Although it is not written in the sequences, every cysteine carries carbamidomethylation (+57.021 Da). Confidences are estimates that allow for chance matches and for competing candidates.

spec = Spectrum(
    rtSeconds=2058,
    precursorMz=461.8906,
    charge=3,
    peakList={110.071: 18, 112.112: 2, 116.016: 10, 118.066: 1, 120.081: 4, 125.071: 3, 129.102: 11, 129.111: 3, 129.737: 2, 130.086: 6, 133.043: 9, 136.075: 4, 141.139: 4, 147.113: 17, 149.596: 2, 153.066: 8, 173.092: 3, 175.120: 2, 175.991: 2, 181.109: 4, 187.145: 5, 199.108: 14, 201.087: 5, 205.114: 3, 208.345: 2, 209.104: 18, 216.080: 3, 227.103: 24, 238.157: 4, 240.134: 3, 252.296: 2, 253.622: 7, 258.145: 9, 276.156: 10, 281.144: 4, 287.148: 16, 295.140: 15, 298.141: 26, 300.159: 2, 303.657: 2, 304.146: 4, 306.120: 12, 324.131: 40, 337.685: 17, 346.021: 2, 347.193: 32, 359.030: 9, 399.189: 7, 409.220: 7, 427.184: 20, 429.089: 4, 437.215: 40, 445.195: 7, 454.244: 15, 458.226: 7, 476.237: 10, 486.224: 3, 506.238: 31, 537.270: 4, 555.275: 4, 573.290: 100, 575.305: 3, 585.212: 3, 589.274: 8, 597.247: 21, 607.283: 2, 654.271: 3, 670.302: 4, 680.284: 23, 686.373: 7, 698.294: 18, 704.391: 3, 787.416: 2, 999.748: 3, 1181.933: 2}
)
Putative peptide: HADLCTLPEAEK
Estimated confidence: almost certain, 99%
Backbone bonds with an ion: 10 of 11
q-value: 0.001
Organism: Zalophus californianus
Observed mass: 1382.650 Da
Specificity: one end was not made by the enzyme
Residues the ladder does not order: H1-A2
Ions assigned: imm. H = 110.07; y_1-H2O = 129.10; y_1-NH3 = 130.09; imm. C(cam) = 133.04; y_1 = 147.11; int EA-CO = 173.09; a_2 = 181.11; int PE-CO = 199.11; int EA = 201.09; b_2 = 209.10; int PE = 227.10; y_2-H2O = 258.15; y_2 = 276.16; y_5++ = 287.15; int PEA = 298.14; b_3-H2O = 306.12; b_3 = 324.13; y_3 = 347.19; a_4 = 409.22; int PEAE = 427.18; b_4 = 437.22; y_4-H2O = 458.23; y_4 = 476.24; y_5-H2O = 555.28; y_5 = 573.29; b_5 = 597.25; a_6 = 670.30; b_6-H2O = 680.28; y_6 = 686.37; b_6 = 698.29; y_7 = 787.42

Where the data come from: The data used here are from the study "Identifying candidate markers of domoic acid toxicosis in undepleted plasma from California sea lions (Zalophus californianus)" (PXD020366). The sample was obtained from Zalophus californianus. Conditions of this sample: material: plasma, undepleted. Proteins were proteolysed with trypsin. Instrument | Orbitrap Fusion Lumos.